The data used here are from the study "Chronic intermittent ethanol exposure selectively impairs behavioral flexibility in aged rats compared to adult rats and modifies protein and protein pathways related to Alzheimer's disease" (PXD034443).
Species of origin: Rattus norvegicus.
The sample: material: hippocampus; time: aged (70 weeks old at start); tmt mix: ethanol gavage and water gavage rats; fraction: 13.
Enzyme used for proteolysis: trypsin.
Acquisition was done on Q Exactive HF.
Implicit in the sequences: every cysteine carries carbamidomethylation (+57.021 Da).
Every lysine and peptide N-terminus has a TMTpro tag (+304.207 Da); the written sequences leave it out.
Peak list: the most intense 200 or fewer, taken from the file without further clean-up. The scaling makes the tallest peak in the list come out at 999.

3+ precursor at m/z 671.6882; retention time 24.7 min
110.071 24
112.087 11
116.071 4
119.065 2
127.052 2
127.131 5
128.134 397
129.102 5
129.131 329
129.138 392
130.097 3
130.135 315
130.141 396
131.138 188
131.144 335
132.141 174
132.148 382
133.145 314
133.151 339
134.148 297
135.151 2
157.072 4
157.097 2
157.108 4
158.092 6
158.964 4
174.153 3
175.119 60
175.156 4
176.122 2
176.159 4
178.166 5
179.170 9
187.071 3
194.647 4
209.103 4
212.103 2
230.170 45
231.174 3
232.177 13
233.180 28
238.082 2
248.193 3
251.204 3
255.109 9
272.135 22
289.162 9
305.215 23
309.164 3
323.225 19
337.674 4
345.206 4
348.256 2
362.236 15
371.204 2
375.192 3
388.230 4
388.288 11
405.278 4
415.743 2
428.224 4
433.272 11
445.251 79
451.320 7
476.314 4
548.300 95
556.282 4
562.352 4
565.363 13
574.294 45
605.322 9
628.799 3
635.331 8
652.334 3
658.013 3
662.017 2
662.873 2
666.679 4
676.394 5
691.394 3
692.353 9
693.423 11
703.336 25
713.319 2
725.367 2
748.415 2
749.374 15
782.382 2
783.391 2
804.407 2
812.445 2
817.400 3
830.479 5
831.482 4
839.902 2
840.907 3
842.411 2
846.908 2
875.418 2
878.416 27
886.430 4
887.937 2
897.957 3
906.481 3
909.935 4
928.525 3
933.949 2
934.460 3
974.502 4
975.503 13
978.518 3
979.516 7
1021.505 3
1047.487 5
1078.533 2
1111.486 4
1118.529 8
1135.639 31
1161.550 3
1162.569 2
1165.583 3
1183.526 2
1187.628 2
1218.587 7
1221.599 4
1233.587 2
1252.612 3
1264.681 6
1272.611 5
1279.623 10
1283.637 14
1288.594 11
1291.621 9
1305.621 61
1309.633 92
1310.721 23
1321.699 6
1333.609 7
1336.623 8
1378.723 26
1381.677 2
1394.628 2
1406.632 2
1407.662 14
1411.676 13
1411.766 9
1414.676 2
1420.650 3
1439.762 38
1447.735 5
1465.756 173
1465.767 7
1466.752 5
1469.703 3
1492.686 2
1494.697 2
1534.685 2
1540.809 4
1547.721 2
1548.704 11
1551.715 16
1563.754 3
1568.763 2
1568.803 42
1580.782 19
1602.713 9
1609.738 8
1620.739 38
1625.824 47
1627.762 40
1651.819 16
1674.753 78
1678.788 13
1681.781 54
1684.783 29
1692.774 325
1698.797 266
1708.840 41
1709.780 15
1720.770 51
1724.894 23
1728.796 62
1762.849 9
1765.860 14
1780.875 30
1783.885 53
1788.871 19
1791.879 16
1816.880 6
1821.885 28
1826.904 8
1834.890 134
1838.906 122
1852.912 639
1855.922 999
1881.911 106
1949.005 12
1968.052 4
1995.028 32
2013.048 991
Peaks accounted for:
| m/z | ion |
|---|---|
| 175.119 | y1 |
| 289.162 | y2 |
| 388.230 | y3 |
| 445.251 | y4 |
| 574.294 | y5 |
| 703.336 | y6 |
| 1135.639 | y7 |
| 1264.681 | y8 |
| 1321.699 | y9 |
| 1378.723 | y10 |
| 1465.756 | y11 |
| 1580.782 | y12 |
| 1651.819 | y13 |
| 362.236 | b1 |
| 433.272 | b2 |
| 548.300 | b3 |
| 635.331 | b4 |
| 692.353 | b5 |
| 749.374 | b6 |
| 878.416 | b7 |
| 1310.721 | b8 |
| 1439.762 | b9 |
| 1568.803 | b10 |
| 1625.824 | b11 |
| 1724.894 | b12 |
| 157.108 | y1-H2O |
| 158.092 | y1-NH3 |
| 272.135 | y2-NH3 |
| 371.204 | y3-NH3 |
| 428.224 | y4-NH3 |
| 556.282 | y5-H2O |
| 1447.735 | y11-H2O |
| 1563.754 | y12-NH3 |
| 782.382 | y12-NH3^2+ |
| 817.400 | y13-H2O^2+ |
| 804.407 | b11-H2O^2+ |
| 405.278 | a2 |
| 1411.766 | a9 |
| 1540.809 | a10 |
| 2013.048 | prec |
| 112.087 | imm. R-NH3 |
| 305.215 | whole tag |
| 127.131 | tag reporter |
| 128.134 | tag reporter |
| 129.131 | tag reporter |
| 129.138 | tag reporter |
| 130.135 | tag reporter |
| 130.141 | tag reporter |
| 131.138 | tag reporter |
| 131.144 | tag reporter |
| 132.141 | tag reporter |
| 132.148 | tag reporter |
| 133.145 | tag reporter |
| 133.151 | tag reporter |
| 134.148 | tag reporter |
| 135.151 | tag reporter |
| 176.122 | y1 isotope |
| 1466.752 | y11 isotope |
Proposed peptide: GADSGGEKEEGVNR
Match probability: 99%
Lower-ranked matches: none in contention
Mods: only the fixed ones
Monoisotopic mass: 2012.0420 Da
Error: +0.4 ppm
Explained intensity: 59%
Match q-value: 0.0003
From protein: Similar to RIKEN cDNA 2610029G23 (Predicted), isoform CRA_a (Pbdc1, A6IV25)
Protein positions: 181-194
Organism: Rattus norvegicus
Neutral mass: 2012.043 Da